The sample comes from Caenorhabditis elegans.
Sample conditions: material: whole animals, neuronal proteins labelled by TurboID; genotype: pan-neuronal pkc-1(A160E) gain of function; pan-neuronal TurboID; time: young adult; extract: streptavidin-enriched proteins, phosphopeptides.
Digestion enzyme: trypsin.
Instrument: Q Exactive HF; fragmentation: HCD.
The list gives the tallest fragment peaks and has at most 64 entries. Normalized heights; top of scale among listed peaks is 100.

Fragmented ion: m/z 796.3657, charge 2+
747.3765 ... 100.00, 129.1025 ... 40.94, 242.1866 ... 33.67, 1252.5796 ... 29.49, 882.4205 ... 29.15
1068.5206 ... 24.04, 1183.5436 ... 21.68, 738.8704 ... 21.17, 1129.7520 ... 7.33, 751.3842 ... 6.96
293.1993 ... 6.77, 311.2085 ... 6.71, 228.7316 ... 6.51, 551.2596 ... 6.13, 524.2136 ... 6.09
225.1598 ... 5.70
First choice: KLS[+79.9663]DSVMSIASMSR
P(correct): 0.90
Modifications: phosphorylation on S3 | Molecular formula: C61H111N18O25PS2 | Monoisotopic mass: 1590.7147 Da | Explained intensity: 77% | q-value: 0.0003 | From protein: Vacuolar protein sorting-associated protein 13 (vps-13a, Q94010) | Species: Caenorhabditis elegans | Precursor neutral mass: 1590.717 Da | Residues whose order the peaks leave open: K1-L2, S5-V6, S8-I9, A10-R14
Peak annotations: 225.1598 is b2-NH3 | 242.1866 is b2 | 311.2085 is b3-H3PO4 | 524.2136 is b4 | 551.2596 is y5 | 747.3765 is precursor-H3PO4^2 | 751.3842 is y7 | 882.4205 is y8 | 1068.5206 is y10 | 1183.5436 is y11 | 1252.5796 is y12-H3PO4